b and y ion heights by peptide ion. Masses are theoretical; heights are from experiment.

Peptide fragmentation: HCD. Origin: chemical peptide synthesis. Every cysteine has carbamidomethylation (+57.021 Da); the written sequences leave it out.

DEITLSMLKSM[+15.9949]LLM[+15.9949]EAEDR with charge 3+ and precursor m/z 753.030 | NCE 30
175.119 154 y1
245.077 999 b2
290.146 69 y2
358.161 192 b3
419.188 55 y3
459.209 235 b4
490.226 181 y4
619.268 156 y5
677.821 129 y11 2+
734.363 139 y12 2+
766.304 172 y6
799.883 74 y13 2+
843.399 501 y14 2+
879.388 126 y7
899.941 232 y15 2+
950.465 418 y16 2+
1226.539 216 y10

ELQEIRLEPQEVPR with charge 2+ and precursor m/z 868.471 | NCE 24
272.172 296 y2
371.240 601 y3
618.857 799 y10 2+
683.354 121 b11 2+
725.394 999 y6
803.949 678 y13 2+
967.521 183 y8
1011.547 790 b8
1365.701 442 b11
1464.769 228 b12

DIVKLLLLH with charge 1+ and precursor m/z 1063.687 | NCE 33
156.077 527 y1
229.118 336 b2
269.161 155 y2
328.187 280 b3
382.245 145 y3
456.282 210 b4
495.329 246 y4
569.366 999 b5
608.413 158 y5
682.450 942 b6
736.508 112 y6
795.534 656 b7
835.576 24 y7
908.618 335 b8
948.660 32 y8

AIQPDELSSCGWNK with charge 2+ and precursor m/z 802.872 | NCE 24
147.113 22 y1
185.128 313 b2
261.156 60 y2
313.187 524 b3
410.240 7 b4
447.235 16 y3
476.221 2 y8 2+
504.257 42 y4
525.267 5 b5
540.743 1 y9 2+
598.256 1 y10 2+
646.782 348 y11 2+
654.309 23 b6
664.287 39 y5
710.812 262 y12 2+
751.319 79 y6
767.393 25 b7
838.351 175 y7
854.425 9 b8
941.457 3 b9
951.435 72 y8
1080.478 36 y9
1101.488 4 b10
1158.510 3 b11
1195.505 29 y10
1292.558 999 y11
1344.589 7 b12
1420.616 26 y12
1458.632 2 b13

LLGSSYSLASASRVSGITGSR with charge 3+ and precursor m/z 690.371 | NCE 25
175.119 3 y1
227.175 237 b2
284.197 46 b3
319.172 2 y3
371.229 21 b4
420.220 5 y4
458.261 8 b5
466.767 3 y9 2+
510.283 11 y10 2+
545.802 16 y11 2+
589.318 51 y12 2+
590.326 17 y6
621.324 9 b6
624.836 81 y13 2+
647.344 17 b13 2+
677.358 12 y7
681.378 56 y14 2+
696.878 4 b14 2+
708.356 3 b7
724.894 151 y15 2+
740.394 2 b15 2+
776.426 4 y8
806.426 116 y16 2+
821.440 3 b8
849.942 140 y17 2+
875.970 4 b18 2+
892.477 2 b9
893.458 98 y18 2+
921.969 999 y19 2+
978.511 83 y20 2+
979.509 46 b10

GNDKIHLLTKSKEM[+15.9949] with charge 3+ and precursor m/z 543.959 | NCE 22
166.053 722 y1
172.072 229 b2
287.099 154 b3
333.172 290 b6 2+
370.186 195 y6 2+
389.714 748 b7 2+
426.728 490 y7 2+
446.256 999 b8 2+
483.270 390 y8 2+
496.780 299 b9 2+
510.223 503 y4
528.278 190 b5
551.800 465 y9 2+
560.827 544 b10 2+
608.342 703 y10 2+
638.318 263 y5
665.337 387 b6
668.391 182 b12 2+
672.389 461 y11 2+
729.903 572 y12 2+
732.912 199 b13 2+
739.365 794 y6
778.421 224 b7
852.450 380 y7
891.505 142 b8